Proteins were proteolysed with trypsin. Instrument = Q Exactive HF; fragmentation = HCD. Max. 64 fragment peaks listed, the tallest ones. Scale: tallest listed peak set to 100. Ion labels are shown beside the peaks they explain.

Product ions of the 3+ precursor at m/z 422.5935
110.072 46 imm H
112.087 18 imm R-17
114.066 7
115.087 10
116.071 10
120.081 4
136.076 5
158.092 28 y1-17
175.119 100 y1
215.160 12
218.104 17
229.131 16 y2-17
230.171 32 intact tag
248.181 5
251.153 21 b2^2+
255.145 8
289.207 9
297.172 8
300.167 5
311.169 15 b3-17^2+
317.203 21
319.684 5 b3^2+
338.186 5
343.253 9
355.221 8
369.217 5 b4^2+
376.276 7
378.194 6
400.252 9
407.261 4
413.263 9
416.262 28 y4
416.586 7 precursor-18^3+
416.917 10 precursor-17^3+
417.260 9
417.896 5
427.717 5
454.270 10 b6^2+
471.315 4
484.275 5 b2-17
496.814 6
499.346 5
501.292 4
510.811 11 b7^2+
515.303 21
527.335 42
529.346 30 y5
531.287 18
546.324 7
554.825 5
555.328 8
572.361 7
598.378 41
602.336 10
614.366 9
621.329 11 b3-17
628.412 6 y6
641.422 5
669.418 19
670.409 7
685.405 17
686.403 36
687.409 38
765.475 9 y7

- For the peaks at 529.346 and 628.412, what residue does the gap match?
  That is a gap of 99.066, so it matches valine (V) (residue mass 99.068).

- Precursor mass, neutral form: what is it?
  Multiplying (m/z − 1.00728) by 3 gives a neutral mass of 1264.759 Da.

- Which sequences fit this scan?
  1. [TMT6plex]-RDHVLGLAR, 0.99